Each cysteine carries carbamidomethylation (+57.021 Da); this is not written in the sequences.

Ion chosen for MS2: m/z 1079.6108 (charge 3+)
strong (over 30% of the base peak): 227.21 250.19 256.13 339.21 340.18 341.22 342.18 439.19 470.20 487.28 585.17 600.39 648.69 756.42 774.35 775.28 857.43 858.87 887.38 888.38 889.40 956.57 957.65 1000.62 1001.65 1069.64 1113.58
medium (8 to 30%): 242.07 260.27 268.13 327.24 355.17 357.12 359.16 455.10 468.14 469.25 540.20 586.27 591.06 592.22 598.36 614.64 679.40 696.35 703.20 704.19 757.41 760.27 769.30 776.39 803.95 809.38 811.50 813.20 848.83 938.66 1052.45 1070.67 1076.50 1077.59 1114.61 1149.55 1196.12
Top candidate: ALAVNPHAILLDEPTSALDPELVTGVLQVIK 99%
Modified residues: none; Share of listed intensity explained: 37%; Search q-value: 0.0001; Source protein: Probable amino-acid import ATP-binding protein YxeO (yxeO, P54954); Residues: 153-183; Taxon: Bacillus subtilis; Observed mass: 3235.811 Da; Order not shown by the fragments: A1-A3, P6-H7, D12-E13, P14-E21, V23-T24, G25-V26, I30-K31
Ion assignments: 857.43 -> y8+ or b17++, 756.42 -> y7+, 256.13 -> b3+, 600.39 -> y5+, 887.38 -> b9+, 956.57 -> y9+, 1000.62 -> b10+, 1069.64 -> y10+, 1113.58 -> b11+, 774.35 -> b8+, 487.28 -> y4+, 1001.65 -> b10+ iso1, 1114.61 -> b11+ iso1, 359.16 -> y3+, 355.17 -> b4+, 757.41 -> y7+ iso1, 469.25 -> b5+, 260.27 -> y2+, 703.20 -> b7+, 679.40 -> b13++, 242.07 -> y2-H2O+

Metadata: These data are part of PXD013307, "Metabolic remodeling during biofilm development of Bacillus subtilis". Sample species: Bacillus subtilis subsp. subtilis NCIB 3610 = ATCC 6051 = DSM 10. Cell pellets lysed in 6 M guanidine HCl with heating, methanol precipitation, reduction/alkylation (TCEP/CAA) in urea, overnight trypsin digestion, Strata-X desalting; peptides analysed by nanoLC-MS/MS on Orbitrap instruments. Sample conditions: strain: NCIB 3610; material: pellicle biofilm cells; time: 28 h. For digestion, trypsin was used. Fragmentation by HCD. Fragment tolerance: 0.5 m/z.